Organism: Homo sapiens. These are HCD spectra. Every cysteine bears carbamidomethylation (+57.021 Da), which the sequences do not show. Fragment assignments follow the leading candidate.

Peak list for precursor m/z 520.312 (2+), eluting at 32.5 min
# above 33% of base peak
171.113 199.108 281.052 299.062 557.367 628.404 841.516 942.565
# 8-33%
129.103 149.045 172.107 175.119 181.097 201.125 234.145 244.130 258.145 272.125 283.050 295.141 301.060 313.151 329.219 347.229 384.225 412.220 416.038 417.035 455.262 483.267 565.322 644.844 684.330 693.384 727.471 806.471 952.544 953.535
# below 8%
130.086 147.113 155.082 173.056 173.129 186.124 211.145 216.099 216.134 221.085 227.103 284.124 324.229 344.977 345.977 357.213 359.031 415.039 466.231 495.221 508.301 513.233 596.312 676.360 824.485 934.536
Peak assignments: 147.113 (y1); 234.145 (y2); 347.229 (y3); 557.367 (y5); 628.404 (y6); 727.471 (y7); 841.516 (y8); 942.565 (y9); 199.108 (b2); 313.151 (b3); 412.220 (b4); 806.471 (b8); 129.103 (y1-H2O); 130.086 (y1-NH3); 216.134 (y2-H2O); 329.219 (y3-H2O); 824.485 (y8-NH3); 181.097 (b2-H2O); 295.141 (b3-H2O); 466.231 (b5-NH3); 171.113 (a2); 384.225 (a4); 173.129 (int IS-CO); 201.125 (int IS); 211.145 (int PI); 216.099 (int TN); 324.229 (int PII)
Candidates, best first: {"PTNVAPIISK": 0.99}
Mods: none
Molecular formula: C47H82N12O14
Explained intensity: 63%
Bonds covered: 8 of 9
Taxon: Homo sapiens
Order not fixed by the main ion series: P6-I7